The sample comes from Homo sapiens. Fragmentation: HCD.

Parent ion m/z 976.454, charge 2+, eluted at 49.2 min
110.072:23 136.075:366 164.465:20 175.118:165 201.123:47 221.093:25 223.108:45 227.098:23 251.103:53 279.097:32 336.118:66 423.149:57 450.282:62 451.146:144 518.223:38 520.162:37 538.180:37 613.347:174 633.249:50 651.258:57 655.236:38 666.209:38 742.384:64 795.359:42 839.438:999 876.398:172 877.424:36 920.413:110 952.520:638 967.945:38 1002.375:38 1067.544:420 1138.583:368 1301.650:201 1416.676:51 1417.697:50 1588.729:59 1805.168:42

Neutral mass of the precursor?
1950.893 Da. Working: subtract the proton mass 1.00728 from the m/z, then multiply by 2.

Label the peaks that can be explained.
175.118: y1 +R, 450.282: y3 +FK, 613.347: y4 +Y, 742.384: y5 +E, 839.438: y6 +P, 952.520: y7 +L, 1067.544: y8 +D, 1138.583: y9 +A, 1301.650: y10 +Y, 1416.676: y11 +D, 1588.729: y13 +GD, 876.398: y14 2+ +Y, 201.123: b2 +IS, 651.258: b6, 518.223: b5-H2O, 633.249: b6-H2O, 967.945: p-NH3 2+, 221.093: internal YG, 223.108: internal SY-CO, 251.103: internal SY, 279.097: internal DY, 336.118: internal YGD, 423.149: internal SYGD, 451.146: internal YGDD, 136.075: immonium Y

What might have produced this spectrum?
{"ISYGDDYADLPEYFKR": "99%"}

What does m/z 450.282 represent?
Identity of m/z 450.282: y3 - the last 3 residues (FKR), charge 1+.

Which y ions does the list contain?
y1, y3, y4, y5, y6, y7, y8, y9, y10, y11, y13 and y14.

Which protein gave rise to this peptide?
Protein FAM118B (FAM118B, Q9BPY3), residues 301 to 316.

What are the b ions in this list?
b2 and b6.